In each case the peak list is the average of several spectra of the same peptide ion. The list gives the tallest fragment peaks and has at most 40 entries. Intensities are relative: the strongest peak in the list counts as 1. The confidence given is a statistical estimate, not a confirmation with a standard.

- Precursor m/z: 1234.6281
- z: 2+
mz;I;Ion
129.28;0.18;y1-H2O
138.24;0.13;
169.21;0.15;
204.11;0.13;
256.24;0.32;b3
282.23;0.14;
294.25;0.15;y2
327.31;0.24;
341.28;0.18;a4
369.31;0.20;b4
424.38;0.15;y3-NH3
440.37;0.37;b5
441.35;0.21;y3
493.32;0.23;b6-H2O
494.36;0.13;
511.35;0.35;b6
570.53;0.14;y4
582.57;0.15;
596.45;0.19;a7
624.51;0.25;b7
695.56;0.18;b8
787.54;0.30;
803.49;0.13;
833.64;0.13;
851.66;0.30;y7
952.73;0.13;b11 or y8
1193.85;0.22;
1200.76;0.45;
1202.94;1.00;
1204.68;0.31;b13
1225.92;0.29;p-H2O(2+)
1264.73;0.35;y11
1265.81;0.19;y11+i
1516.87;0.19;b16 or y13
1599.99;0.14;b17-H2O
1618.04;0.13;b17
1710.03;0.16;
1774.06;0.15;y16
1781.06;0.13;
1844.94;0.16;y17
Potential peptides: {"SPAIAALAGSLDHPSQTPALEFM(ox)K": "99%"}
Modified residues: oxidation on M23
Elemental formula: C109H174N28O35S
Theoretical neutral mass: 2467.2417 Da
Intensity explained: 60%
Backbone bonds with an ion: 11 of 23

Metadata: Sample: Zea mays. Ions fragmented via HCD. Fragment tolerance: 0.5 m/z.